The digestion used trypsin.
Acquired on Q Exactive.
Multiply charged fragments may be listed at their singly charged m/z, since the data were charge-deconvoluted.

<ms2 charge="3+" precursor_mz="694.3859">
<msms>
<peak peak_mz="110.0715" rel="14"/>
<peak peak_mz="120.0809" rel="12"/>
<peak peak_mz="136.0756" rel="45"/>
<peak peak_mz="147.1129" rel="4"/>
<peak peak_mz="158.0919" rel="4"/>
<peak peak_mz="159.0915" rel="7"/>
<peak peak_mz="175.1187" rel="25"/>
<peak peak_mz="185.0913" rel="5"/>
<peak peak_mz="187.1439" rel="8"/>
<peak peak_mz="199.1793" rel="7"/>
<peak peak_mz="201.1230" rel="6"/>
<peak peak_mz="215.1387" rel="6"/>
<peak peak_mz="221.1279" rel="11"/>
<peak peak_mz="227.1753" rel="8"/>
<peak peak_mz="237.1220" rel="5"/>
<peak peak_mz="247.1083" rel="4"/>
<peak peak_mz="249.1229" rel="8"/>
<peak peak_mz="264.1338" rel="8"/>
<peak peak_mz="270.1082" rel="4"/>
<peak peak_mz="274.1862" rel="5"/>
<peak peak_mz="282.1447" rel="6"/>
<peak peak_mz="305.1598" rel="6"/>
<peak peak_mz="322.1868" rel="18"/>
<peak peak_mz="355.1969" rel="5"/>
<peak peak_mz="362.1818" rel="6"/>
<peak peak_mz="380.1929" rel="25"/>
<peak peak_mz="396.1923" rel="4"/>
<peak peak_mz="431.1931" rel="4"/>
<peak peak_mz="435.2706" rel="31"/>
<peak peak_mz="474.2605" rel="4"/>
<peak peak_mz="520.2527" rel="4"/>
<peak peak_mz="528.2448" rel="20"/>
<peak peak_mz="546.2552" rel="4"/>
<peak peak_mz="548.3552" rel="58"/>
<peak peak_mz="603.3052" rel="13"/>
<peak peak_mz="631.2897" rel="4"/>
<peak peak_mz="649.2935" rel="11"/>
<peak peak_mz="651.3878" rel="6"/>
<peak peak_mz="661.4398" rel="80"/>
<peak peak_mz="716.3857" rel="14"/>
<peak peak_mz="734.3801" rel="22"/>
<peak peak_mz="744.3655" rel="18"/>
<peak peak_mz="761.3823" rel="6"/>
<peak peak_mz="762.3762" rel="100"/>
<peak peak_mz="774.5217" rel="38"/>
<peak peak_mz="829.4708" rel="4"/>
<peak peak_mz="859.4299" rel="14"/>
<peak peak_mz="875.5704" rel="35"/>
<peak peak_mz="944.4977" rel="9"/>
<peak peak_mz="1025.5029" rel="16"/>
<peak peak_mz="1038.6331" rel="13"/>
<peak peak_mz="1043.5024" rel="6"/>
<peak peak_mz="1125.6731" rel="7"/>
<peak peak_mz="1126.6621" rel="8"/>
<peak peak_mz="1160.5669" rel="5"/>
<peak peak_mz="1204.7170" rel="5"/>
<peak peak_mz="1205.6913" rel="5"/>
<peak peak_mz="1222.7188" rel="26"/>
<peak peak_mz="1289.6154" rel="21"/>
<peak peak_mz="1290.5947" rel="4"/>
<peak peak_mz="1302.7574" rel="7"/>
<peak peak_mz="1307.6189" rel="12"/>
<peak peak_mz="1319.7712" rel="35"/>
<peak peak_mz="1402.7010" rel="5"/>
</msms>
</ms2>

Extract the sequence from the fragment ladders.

Precursor neutral mass is 2080.136 Da (m/z 694.3859, charge state 3+).

y series from the C-terminal end, starting value H2O + H+ (19.018):
y1 175.1187: +156.1009 = R
y2 322.1868: +147.0681 = F
y3 435.2706: +113.0838 = L/I
y4 548.3552: +113.0846 = L/I
y5 661.4398: +113.0846 = L/I
y6 774.5217: +113.0819 = L/I
y7 875.5704: +101.0487 = T
y8 1038.6331: +163.0627 = Y
y9 1125.6731: +87.0400 = S
y10 1222.7188: +97.0457 = P
y11 1319.7712: +97.0524 = P
End of the y ladder to MH+: 761.37 = an unresolved gap

b series | from N-terminus | start H+ (1.007):
b ion 380.1929: +379.1856 = an unresolved gap
b ion 649.2935: +269.1006 = an unresolved gap
b ion 762.3762: +113.0827 = L/I
b ion 859.4299: +97.0537 = P
b ion 1307.6189: +448.1890 = an unresolved gap

These steps get as far as {379.1856}{269.1006}LPPSYTLLLLFR, leaving the gaps open. Each L may be isoleucine.

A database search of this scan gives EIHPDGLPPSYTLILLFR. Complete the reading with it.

The gap of 379.1856 is EIH, calculated 379.186.
The gap of 269.1006 is PDG, calculated 269.101.
Total: 2080.136 Da calculated, 2080.136 Da from the precursor.

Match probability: 0.99
Ions assigned: 762.38 b7, 661.44 y5, 548.36 y4, 136.08 immonium Y, 774.52 y6, 1319.77 y11, 875.57 y7, 435.27 y3, 1222.72 y10, 175.12 y1, 380.19 b3, 734.38 a7, 1289.62 b12-H2O, 322.19 y2, 744.37 b7-H2O, 1025.50 b10-H2O, 110.07 immonium H, 859.43 b8, 1038.63 y8, 1307.62 b12, 120.08 immonium F, 649.29 b6, 264.13 int PPS-H2O, 227.18 int LI, 199.18 int LI-CO, 1125.67 y9, 282.14 int PPS, 362.18 b3-H2O, 305.16 y2-NH3, 215.14 a2, 651.39 y11-H2O 2+, 1204.72 y10-H2O, 185.09 int PS, 1402.70 b13-H2O, 1205.69 y10-NH3, 270.11 int PDG, 546.26 int PPSYT, 158.09 y1-NH3